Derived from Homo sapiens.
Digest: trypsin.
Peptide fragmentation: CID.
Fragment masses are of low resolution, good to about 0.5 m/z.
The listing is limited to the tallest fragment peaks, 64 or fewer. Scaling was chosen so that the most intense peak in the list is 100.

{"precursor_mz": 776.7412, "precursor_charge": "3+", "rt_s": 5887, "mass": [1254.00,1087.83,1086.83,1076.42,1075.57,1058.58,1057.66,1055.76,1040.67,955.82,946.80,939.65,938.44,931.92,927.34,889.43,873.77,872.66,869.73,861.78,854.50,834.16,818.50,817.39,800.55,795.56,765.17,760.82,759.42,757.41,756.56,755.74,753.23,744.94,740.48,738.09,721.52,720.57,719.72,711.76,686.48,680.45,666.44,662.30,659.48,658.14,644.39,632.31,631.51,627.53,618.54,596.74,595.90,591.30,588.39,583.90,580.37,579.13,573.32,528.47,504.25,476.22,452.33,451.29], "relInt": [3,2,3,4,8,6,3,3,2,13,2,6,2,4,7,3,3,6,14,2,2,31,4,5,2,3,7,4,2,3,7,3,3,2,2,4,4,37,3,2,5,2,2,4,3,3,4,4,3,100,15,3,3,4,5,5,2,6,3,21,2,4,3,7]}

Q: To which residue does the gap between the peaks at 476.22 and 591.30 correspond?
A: The separation is 115.08, consistent with aspartate (D) at residue mass 115.03.

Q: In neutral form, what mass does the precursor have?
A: 2327.202 Da; that is (m/z − 1.00728) times 3.

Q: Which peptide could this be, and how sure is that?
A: {"VGDFGDAINWPTPGEIAHK[TMTpro]": 0.99}

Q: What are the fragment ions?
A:
m/z 588.39: y2
m/z 659.48: y3
m/z 1055.76: y7
m/z 528.47: y7++
m/z 627.53: y9++
m/z 720.57: y10++
m/z 834.16: y12++
m/z 869.73: y13++
m/z 955.82: y15++
m/z 476.22: b5
m/z 591.30: b6
m/z 662.30: b7
m/z 889.43: b9
m/z 1075.57: b10
m/z 618.54: y14+++ or y9-H2O++
m/z 1076.42: b10 M+1